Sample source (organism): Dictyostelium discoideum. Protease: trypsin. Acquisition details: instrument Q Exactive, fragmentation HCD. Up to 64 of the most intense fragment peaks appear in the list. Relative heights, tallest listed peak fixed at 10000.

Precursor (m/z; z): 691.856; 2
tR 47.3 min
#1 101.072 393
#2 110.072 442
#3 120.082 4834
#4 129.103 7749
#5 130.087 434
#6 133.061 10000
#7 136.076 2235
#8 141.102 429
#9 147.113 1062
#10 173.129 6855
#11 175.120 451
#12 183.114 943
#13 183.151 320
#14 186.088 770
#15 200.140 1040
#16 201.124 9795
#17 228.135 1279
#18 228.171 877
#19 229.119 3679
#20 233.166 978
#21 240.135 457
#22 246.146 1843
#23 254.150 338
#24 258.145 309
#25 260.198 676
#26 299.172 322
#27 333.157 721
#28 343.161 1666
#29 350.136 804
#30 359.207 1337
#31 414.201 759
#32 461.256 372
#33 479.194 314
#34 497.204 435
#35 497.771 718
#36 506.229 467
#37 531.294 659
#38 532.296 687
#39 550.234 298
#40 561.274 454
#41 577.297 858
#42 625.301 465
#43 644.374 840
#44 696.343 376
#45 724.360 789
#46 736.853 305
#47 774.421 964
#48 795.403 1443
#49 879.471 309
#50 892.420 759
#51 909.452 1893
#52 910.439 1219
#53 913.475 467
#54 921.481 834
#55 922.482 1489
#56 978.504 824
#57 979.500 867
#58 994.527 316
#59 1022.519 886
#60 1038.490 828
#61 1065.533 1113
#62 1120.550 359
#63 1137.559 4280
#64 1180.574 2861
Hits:
1. VKEGYFANIDIN, 99%
Chemical formula: C63H95N15O20; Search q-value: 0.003; Protein match: PH domain-containing protein DDB_G0275795 (DDB_G0275795, Q1ZXL0); Location: 770-781; Taxon: Dictyostelium discoideum; Observed mass: 1381.697 Da; Specificity: one end was not made by the enzyme; Order not shown by the fragments: V1-K2, E3-Y5
Peak labels: 133.061 -> y1, 246.146 -> y2, 228.171 -> b2, 577.297 -> b5, 724.360 -> b6, 795.403 -> b7, 909.452 -> b8, 1022.519 -> b9, 1137.559 -> b10, 228.135 -> y2-18, 229.119 -> y2-17, 343.161 -> y3-18, 892.420 -> b8-17, 1120.550 -> b10-17, 299.172 -> int(ANI), 333.157 -> int(FAN), 350.136 -> int(EGY), 414.201 -> int(ANID), 497.204 -> int(EGYF), 120.082 -> immonium F, 136.076 -> immonium Y